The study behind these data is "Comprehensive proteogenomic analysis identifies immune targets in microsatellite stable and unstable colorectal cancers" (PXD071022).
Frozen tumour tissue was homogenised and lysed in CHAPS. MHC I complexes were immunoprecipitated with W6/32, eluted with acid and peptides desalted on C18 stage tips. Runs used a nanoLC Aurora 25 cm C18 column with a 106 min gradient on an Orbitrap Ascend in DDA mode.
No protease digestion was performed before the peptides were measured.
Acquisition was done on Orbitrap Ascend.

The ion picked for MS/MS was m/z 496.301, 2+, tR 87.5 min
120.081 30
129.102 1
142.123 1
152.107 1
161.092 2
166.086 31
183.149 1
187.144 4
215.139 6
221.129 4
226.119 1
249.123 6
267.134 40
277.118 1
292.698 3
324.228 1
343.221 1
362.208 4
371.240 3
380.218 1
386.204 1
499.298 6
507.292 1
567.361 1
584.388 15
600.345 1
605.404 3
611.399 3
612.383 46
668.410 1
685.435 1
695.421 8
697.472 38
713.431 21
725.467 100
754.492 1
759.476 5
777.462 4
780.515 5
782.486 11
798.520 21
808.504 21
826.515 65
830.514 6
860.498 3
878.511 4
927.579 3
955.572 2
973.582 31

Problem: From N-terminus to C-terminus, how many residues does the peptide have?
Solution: 9 residues long.

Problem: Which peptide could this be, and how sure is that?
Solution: LTRAGILTF
Match confidence: confident, 99%

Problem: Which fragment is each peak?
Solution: 725.47 b7, 826.52 b8, 612.38 b6, 267.13 y2, 697.47 a7, 166.09 y1, 120.08 immonium F, 798.52 a8, 808.50 b8-H2O, 584.39 a6, 249.12 y2-H2O, 215.14 b2, 499.30 b5, 187.14 a2, 878.51 y8, 777.46 y7, 362.21 y3-H2O, 371.24 b3, 860.50 y8-H2O, 380.22 y3

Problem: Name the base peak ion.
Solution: The peak at m/z 725.467 comes from b7, that is, the first 7 residues (LTRAGIL), charge 1+.

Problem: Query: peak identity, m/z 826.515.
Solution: The peak at m/z 826.515 comes from b8, that is, the first 8 residues (LTRAGILT), charge 1+.